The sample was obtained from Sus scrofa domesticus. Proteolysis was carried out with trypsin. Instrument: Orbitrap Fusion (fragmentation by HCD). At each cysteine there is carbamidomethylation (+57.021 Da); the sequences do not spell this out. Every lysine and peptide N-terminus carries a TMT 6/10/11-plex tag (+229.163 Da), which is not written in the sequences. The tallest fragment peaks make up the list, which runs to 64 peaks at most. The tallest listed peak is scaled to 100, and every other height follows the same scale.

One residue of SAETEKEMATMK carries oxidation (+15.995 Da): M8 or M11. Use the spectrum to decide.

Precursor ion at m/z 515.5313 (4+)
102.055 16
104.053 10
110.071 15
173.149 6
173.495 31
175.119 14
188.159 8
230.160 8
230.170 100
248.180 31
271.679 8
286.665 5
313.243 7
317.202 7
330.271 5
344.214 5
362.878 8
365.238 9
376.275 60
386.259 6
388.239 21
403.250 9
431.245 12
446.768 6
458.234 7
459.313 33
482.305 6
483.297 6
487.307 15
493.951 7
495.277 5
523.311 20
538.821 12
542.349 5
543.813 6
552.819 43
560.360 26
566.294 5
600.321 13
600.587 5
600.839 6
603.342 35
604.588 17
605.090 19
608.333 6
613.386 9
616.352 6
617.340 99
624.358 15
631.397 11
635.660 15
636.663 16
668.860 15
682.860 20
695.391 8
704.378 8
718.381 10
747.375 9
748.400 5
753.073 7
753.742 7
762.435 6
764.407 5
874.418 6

Localization to M11 is in line with y2 at 523.311, y3 at 624.358 and b8^2 at 682.860; localization to M8 is not. The modification is assigned to M11: SAETEKEMATM(ox)K.

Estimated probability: 0.99
Ions assigned: immonium E 102.055; immonium M 104.053; whole tag 230.170; b1 317.202; y1 376.275; b2 388.239; y2-64 459.313; y2 523.311; b6-18^2 543.813; b6^2 552.819; y3-64 560.360; b4-18 600.321; b7-18^2 608.333; int(EKE) 616.352; b7^2 617.340; y3 624.358; y4-64 631.397; b8^2 682.860; y4 695.391; b9^2 718.381; b5 747.375; y5-64 762.435